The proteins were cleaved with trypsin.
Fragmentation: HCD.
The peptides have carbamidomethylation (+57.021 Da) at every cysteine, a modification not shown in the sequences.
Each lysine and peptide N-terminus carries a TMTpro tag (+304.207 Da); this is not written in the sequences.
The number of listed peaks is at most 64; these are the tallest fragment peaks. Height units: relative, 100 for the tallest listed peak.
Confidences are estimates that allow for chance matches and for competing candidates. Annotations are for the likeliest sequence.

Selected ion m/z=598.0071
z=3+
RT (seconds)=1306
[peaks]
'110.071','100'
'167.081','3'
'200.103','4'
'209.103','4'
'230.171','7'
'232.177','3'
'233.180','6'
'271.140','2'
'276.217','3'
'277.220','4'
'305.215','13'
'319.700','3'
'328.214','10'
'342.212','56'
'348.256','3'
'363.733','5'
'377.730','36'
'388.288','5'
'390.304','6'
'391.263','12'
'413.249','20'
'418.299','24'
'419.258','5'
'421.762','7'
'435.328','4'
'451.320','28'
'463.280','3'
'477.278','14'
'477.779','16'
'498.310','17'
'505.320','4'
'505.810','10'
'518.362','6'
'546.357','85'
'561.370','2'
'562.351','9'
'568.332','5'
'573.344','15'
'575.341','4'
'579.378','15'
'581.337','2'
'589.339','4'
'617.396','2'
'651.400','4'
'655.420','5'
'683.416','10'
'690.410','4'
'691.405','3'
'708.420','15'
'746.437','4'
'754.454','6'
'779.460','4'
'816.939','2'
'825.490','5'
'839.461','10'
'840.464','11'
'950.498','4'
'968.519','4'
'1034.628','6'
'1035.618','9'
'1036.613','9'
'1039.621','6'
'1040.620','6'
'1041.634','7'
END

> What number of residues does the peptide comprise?
A total of 10 residues.

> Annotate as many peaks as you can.
* 451.320 = y1 +K
* 579.378 = y2 +Q
* 708.420 = y3 +E
* 839.461 = y4 +M
* 418.299 = b1 +L
* 546.357 = b2 +Q
* 683.416 = b3 +H
* 342.212 = b3^2
* 754.454 = b4 +A
* 377.730 = b4^2
* 825.490 = b5 +A
* 413.249 = b5^2
* 477.278 = b6^2 +Q
* 561.370 = y2-18
* 562.351 = y2-17
* 690.410 = y3-18
* 950.498 = y5-17
* 390.304 = a1
* 518.362 = a2
* 655.420 = a3
* 200.103 = internal AQ
* 209.103 = internal HA
* 271.140 = internal AAQ
* 110.071 = imm. H
* 305.215 = whole tag
* 477.779 = b6^2 iso1
* 840.464 = y4 iso1

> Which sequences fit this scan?
- LQHAAQMEQK (confidence 0.99)